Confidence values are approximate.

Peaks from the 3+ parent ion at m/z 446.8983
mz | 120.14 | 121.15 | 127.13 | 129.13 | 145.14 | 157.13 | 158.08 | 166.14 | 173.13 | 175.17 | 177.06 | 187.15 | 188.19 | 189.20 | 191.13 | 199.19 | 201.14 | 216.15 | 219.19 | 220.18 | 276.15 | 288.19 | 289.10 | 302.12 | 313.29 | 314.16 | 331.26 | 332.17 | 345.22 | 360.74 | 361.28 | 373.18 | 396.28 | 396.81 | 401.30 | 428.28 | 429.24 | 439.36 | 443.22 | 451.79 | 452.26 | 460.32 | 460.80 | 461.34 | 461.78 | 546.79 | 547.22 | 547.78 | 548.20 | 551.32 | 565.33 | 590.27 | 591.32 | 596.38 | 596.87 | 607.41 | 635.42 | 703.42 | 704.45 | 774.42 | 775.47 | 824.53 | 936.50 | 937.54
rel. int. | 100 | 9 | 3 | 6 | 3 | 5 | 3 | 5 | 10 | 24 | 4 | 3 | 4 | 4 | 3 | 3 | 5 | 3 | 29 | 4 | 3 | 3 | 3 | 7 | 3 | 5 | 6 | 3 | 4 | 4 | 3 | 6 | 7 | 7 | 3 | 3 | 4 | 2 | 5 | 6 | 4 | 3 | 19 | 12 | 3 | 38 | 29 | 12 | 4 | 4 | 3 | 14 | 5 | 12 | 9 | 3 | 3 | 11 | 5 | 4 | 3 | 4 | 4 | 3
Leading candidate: FVGDEALFERR (99%)
Chemical formula: C60H91N17O18; Calculated mass: 1337.6728 Da; Precursor mass error: +0.2 ppm; Backbone bonds with an ion: 9 of 10; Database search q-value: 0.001; Stretches of unproven order: G3-D4
Annotation:
120.14: imm. F
546.79: y9++
219.19: a2
175.17: y1
460.80: y7++
590.27: y4-NH3
596.38: y10++
703.42: y5-NH3
396.28: y6++
331.26: y2
591.32: y4-NH3 M+1
704.45: y5-NH3 M+1
360.74: y5++
460.32: y3
313.29: y2-H2O
607.41: y4

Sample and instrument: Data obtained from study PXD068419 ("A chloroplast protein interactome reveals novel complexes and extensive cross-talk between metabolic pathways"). The material is from Chlamydomonas reinhardtii. Conditions of this sample: material: cells; genotype: expressing Venus-3xFLAG-tagged chloroplast protein; treatment: anti-FLAG affinity purification; medium: TP medium, air bubbling, 150 umol photons m-2 s-1 light; extract: FLAG pull-down eluate, in-gel tryptic digest. The digesting enzyme was trypsin. Instrument of acquisition: Orbitrap Fusion Lumos. Fragment tolerance: 0.5 m/z.